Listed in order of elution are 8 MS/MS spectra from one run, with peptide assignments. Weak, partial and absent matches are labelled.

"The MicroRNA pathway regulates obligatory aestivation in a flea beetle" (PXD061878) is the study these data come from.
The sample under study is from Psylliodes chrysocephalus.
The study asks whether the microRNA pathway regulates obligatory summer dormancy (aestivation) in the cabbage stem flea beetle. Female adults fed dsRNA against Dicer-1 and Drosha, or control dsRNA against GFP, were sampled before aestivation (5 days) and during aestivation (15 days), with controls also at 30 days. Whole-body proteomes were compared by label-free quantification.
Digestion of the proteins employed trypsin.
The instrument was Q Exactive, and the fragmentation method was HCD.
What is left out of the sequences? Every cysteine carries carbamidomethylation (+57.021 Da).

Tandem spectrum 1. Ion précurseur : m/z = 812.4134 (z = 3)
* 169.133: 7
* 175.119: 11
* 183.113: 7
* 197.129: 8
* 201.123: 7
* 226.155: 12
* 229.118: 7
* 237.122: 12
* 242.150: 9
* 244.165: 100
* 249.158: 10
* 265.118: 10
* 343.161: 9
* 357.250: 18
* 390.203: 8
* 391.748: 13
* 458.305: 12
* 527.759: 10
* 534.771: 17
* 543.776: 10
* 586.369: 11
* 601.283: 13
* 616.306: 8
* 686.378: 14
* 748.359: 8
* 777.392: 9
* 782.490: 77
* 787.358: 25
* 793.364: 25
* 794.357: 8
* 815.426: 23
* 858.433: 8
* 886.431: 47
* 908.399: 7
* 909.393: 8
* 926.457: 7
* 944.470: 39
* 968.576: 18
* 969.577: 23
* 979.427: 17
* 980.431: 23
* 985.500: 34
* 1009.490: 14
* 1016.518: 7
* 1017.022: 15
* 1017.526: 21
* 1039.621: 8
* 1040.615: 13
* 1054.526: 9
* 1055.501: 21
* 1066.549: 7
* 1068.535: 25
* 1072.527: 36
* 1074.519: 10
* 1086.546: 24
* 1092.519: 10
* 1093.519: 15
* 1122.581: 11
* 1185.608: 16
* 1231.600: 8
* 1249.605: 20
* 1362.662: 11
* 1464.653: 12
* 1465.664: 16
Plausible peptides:
- KDELDWVVTYLQEENNTLPK isolated at M+1, probability 99%
Annotated peaks: y(2) +PK (244.165); y(3) +L (357.250); y(6) +NNT (686.378); y(7) +E (815.426); y(8) +E (944.470); y(9) +Q (1072.527); y(10) +L (1185.608); b(5) (601.283); b(6) +W (787.358); b(7) +V (886.431); b(8) +V (985.500); b(9) +T (1086.546); b(9)++ (543.776); b(10) +Y (1249.605); y(2)-H2O (226.155); y(8)-H2O (926.457); y(9)-NH3 (1055.501); y(9)-H2O++ (527.759); b(9)-H2O (1068.535); b(9)-H2O++ (534.771); b(10)-H2O (1231.600); b(10)-H2O++ (616.306); a(7) (858.433); internal VT-H2O (183.113); internal VT (201.123); internal LD (229.118); internal TY-CO (237.122); internal LQ (242.150); internal TY (265.118)

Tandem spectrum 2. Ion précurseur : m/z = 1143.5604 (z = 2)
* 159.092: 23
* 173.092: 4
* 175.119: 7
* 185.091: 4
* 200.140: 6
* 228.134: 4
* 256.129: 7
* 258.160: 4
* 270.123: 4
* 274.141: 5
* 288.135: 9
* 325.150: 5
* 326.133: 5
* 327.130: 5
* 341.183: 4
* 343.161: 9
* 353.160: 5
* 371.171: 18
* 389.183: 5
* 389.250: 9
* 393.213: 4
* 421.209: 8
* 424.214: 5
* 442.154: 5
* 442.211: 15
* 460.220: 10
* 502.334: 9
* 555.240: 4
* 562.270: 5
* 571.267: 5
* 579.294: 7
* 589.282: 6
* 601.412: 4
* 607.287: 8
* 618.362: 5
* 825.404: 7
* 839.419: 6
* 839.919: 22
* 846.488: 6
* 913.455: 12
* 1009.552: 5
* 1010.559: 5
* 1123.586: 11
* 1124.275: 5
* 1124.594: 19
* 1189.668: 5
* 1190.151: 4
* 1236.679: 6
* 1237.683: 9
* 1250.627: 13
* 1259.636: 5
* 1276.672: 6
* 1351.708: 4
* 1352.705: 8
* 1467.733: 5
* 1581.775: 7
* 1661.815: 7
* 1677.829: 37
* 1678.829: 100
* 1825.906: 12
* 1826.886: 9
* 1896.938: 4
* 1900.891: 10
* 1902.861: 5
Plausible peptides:
- WTTAFPNDDINYNMVLTLR isolated at M+2, probability 75%
- WTTAFPN[+0.9840]DDINYNMVLTLR isolated at M+1, probability 15%
- WTTAFPNDDIN[+0.9840]YNMVLTLR isolated at M+1, probability 10%
Annotated peaks for the leading candidate: y(1) +R (175.119); y(3) +TL (389.250); y(4) +L (502.334); y(7) +NMV (846.488); y(8) +Y (1009.552); y(9) +N (1123.586); y(10) +I (1236.679); y(11) +D (1351.708); y(14) +PND (1677.829); y(14)++ (839.419); b(2) +WT (288.135); b(3) +T (389.183); b(4) +A (460.220); b(5) +F (607.287); b(2)-H2O (270.123); b(3)-H2O (371.171); b(4)-H2O (442.211); b(5)-H2O (589.282); a(5) (579.294); internal TTA-H2O (256.129); internal TTA (274.141); internal PND (327.130); internal DIN (343.161); internal TTAF (421.209); internal PNDDI (555.240); imm. W (159.092); y(14)++ iso1 (839.919); y(8) iso1 (1010.559); y(9) iso1 (1124.594); y(10) iso1 (1237.683); y(11) iso1 (1352.705); y(14) iso1 (1678.829)

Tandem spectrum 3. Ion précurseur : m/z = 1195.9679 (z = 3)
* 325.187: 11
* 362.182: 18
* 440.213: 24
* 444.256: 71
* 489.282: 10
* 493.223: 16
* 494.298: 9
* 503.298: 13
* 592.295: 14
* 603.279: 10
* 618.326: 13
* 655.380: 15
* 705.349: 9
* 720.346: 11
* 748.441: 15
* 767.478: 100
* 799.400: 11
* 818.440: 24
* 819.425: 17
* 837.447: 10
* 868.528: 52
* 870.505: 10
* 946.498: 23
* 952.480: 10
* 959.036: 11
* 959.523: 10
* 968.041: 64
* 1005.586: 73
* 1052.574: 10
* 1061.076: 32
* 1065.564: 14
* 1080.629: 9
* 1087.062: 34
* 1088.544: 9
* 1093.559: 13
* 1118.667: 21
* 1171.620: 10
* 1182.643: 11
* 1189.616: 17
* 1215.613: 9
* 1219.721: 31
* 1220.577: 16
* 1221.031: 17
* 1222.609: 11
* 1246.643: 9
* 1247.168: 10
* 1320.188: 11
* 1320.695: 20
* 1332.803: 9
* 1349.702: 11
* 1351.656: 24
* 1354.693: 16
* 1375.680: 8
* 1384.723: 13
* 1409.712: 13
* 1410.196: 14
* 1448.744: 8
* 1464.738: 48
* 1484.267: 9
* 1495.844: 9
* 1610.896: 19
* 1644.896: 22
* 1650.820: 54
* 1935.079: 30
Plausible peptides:
- KFNVESLQFEEIWPQVDYLTIHTPLIPATR isolated at M+1, probability 99%
Annotated peaks: y(4) (444.256); y(7) +PLI (767.478); y(8) +T (868.528); y(9) +H (1005.586); y(9)++ (503.298); y(10) +I (1118.667); y(11) +T (1219.721); y(12) +L (1332.803); y(13) +Y (1495.844); y(13)++ (748.441); y(14) +D (1610.896); y(17) +PQV (1935.079); y(17)++ (968.041); y(18)++ +W (1061.076); y(22)++ (1320.188); y(25)++ +SLQ (1484.267); b(4) (489.282); b(5) +E (618.326); b(6) +S (705.349); b(7) +L (818.440); b(8) +Q (946.498); b(9) +F (1093.559); b(10) +E (1222.609); b(11) +E (1351.656); b(12) +I (1464.738); b(13) +W (1650.820); b(23)++ (1409.712); y(9)-H2O++ (494.298); y(17)-H2O++ (959.036); y(17)-NH3++ (959.523); y(18)-NH3++ (1052.574); parent-H2O+++ (1189.616); internal PQV (325.187); internal PQVD (440.213); internal PQVDY (603.279); y(22)++ iso1 (1320.695)

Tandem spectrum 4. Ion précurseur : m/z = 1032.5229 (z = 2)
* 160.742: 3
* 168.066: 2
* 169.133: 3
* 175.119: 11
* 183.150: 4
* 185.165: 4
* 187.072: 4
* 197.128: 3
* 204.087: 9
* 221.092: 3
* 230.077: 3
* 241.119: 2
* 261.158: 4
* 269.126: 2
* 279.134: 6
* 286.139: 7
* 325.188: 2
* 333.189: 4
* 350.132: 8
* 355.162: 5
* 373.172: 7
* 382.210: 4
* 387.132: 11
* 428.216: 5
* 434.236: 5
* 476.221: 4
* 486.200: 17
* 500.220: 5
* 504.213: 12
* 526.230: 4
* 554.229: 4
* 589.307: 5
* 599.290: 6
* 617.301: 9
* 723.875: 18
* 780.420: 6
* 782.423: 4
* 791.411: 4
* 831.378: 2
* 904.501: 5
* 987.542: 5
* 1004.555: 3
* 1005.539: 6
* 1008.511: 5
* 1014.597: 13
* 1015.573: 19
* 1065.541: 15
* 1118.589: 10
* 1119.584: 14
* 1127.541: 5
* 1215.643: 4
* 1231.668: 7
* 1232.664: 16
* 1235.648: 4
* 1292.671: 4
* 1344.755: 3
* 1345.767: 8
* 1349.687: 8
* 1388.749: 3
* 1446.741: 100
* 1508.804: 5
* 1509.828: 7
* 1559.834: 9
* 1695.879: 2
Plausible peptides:
- GFYGEYILNTINELTGTR isolated at M+3, probability 80%
- GFYGEYILNTIN[+0.9840]ELTGTR isolated at M+2, probability 5%
Annotated peaks for the leading candidate: y(1) +R (175.119); y(3) +GT (333.189); y(4) +T (434.236); y(9) (1004.555); y(10) +N (1118.589); y(11) +L (1231.668); y(12) +I (1344.755); b(5) (554.229); a(5) (526.230); y(10) iso1 (1119.584); y(11) iso1 (1232.664); y(12) iso1 (1345.767)

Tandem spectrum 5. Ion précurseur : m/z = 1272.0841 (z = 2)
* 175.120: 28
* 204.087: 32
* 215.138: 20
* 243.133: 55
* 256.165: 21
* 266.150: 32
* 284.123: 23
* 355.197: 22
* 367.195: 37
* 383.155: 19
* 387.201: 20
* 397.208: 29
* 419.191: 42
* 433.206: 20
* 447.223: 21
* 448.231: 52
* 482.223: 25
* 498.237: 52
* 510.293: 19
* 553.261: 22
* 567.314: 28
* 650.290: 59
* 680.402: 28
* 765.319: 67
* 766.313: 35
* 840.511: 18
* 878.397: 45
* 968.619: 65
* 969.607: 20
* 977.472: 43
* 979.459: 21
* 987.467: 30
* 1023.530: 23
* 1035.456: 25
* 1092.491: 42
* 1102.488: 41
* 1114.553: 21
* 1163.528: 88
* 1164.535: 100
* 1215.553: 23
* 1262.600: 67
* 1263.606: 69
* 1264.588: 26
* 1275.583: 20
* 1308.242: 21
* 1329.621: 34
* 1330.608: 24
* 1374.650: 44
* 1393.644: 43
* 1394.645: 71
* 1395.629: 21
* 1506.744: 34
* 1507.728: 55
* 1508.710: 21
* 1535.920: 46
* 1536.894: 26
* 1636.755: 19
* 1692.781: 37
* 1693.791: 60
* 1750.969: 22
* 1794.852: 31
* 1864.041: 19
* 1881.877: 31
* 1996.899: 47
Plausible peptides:
- IEFGVDSTGELMVADVIDSDSWR isolated at M+2, probability 90%
Annotated peaks: y(1) +R (175.120); y(3) +SW (448.231); y(5) +SD (650.290); y(6) +D (765.319); y(7) +I (878.397); y(8) +V (977.472); y(9) +D (1092.491); y(10) +A (1163.528); y(11) +V (1262.600); y(12) +M (1393.644); y(13) +L (1506.744); y(15) +GE (1692.781); b(2) +IE (243.133); b(4) +FG (447.223); b(10) (1035.456); a(2) (215.138); internal FGVD (419.191); internal EFGV (433.206); y(10) iso1 (1164.535); y(11) iso1 (1263.606); y(12) iso1 (1394.645); y(15) iso1 (1693.791)

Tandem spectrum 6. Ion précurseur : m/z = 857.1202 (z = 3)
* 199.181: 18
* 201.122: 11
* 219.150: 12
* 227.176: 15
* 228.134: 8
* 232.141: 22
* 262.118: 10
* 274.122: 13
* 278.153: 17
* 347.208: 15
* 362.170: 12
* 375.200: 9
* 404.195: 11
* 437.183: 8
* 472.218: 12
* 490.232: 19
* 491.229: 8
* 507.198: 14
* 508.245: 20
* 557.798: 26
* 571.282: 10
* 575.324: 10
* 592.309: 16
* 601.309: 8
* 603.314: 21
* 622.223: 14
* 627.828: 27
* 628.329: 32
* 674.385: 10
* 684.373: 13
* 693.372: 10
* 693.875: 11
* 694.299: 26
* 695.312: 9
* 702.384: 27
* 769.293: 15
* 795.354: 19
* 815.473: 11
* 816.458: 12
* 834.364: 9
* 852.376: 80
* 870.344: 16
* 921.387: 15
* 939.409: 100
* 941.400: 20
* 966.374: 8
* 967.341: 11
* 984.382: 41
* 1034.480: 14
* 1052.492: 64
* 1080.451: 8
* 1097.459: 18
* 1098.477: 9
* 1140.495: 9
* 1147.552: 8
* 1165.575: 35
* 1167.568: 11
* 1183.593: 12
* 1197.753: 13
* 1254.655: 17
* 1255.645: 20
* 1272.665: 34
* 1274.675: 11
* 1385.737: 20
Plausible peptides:
- FGGIDIVINNASAIILSGTGETEM[+15.9949]K isolated at M+3, probability 75%
Annotated peaks: b(3) +FGG (262.118); b(4) +I (375.200); b(5) +D (490.232); b(6) +I (603.314); b(7) +V (702.384); b(8) +I (815.473); b(13) (1272.665); b(14) +I (1385.737); b(5)-H2O (472.218); b(7)-H2O (684.373); b(12)-H2O (1183.593); b(13)-H2O (1254.655); b(13)-NH3 (1255.645); a(4) (347.208); a(6) (575.324); a(7) (674.385)

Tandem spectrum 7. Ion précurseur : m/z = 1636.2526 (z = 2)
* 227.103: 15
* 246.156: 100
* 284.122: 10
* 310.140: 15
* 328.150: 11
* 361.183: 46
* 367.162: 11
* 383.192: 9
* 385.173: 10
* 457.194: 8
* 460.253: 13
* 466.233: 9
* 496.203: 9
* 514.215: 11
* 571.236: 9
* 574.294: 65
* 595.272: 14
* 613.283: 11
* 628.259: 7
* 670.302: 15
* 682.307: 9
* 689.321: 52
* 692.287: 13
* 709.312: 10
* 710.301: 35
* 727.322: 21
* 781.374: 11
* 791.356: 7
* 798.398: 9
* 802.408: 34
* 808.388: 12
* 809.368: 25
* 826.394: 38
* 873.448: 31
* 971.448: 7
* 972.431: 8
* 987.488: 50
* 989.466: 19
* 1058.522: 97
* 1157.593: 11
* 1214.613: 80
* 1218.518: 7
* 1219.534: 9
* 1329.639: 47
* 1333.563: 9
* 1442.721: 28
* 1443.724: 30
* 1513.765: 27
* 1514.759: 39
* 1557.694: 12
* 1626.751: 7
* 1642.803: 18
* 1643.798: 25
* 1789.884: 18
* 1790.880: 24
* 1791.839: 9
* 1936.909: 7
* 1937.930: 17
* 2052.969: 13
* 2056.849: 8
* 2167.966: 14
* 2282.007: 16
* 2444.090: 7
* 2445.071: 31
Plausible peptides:
- VGPETENVYNDDFFEALDGVANALDNVDAR isolated at M+2, probability 95%
Annotated peaks: y(2) +AR (246.156); y(3) +D (361.183); y(4) +V (460.253); y(5) +N (574.294); y(6) +D (689.321); y(7) +L (802.408); y(8) +A (873.448); y(9) +N (987.488); y(10) +A (1058.522); y(11) +V (1157.593); y(12) +G (1214.613); y(13) +D (1329.639); y(14) +L (1442.721); y(15) +A (1513.765); y(16) +E (1642.803); y(17) +F (1789.884); y(22) (2444.090); b(4) (383.192); b(6) +TE (613.283); b(7) +N (727.322); b(8) +V (826.394); b(9) +Y (989.466); b(11) +ND (1218.518); b(12) +D (1333.563); b(5)-H2O (466.233); b(6)-H2O (595.272); b(7)-H2O (709.312); b(7)-NH3 (710.301); b(8)-H2O (808.388); b(8)-NH3 (809.368); b(9)-H2O (971.448); b(9)-NH3 (972.431); a(8) (798.398); parent-NH3++ (1626.751); internal PE (227.103); internal GPE (284.122); internal PET-H2O (310.140); internal PET (328.150); internal GPET (385.173); internal PETE (457.194); internal PETEN (571.236); internal PETENV (670.302); y(14) iso1 (1443.724); y(15) iso1 (1514.759); y(16) iso1 (1643.798); y(17) iso1 (1790.880)

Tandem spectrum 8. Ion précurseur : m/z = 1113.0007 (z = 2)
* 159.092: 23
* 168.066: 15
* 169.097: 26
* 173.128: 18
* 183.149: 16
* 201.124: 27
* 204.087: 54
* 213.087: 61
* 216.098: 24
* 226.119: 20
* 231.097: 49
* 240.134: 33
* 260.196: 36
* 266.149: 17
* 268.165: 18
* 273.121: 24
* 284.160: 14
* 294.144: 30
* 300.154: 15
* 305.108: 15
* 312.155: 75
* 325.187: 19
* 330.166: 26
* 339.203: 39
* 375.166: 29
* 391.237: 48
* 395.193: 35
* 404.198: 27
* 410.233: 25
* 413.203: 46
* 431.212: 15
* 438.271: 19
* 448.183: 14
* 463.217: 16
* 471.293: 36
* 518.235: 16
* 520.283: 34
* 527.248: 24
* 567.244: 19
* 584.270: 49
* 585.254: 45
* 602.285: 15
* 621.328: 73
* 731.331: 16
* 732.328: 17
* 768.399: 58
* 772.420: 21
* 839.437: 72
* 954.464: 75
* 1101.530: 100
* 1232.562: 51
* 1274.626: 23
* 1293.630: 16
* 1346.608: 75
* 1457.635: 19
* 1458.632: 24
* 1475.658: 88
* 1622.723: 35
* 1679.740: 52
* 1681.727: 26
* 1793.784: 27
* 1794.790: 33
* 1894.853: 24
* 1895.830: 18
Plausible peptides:
- ETVTNGFENMFDAFTEMLK isolated at M+1, probability 99%
Annotated peaks: y(2) +LK (260.196); y(3) +M (391.237); y(4) +E (520.283); y(5) +T (621.328); y(6) +F (768.399); y(7) +A (839.437); y(8) +D (954.464); y(9) +F (1101.530); y(10) +M (1232.562); y(11) +N (1346.608); y(12) +E (1475.658); y(13) +F (1622.723); y(14) +G (1679.740); y(15) +N (1793.784); y(16) +T (1894.853); b(2) +ET (231.097); b(3) +V (330.166); b(4) +T (431.212); b(6) +NG (602.285); y(12)-H2O (1457.635); y(12)-NH3 (1458.632); b(2)-H2O (213.087); b(3)-H2O (312.155); b(4)-H2O (413.203); b(5)-H2O (527.248); b(6)-H2O (584.270); b(6)-NH3 (585.254); b(7)-H2O (731.331); b(7)-NH3 (732.328); internal TV-CO (173.128); internal TV (201.124); internal TN (216.098); internal TNG (273.121); internal NGFE (448.183); y(15) iso1 (1794.790)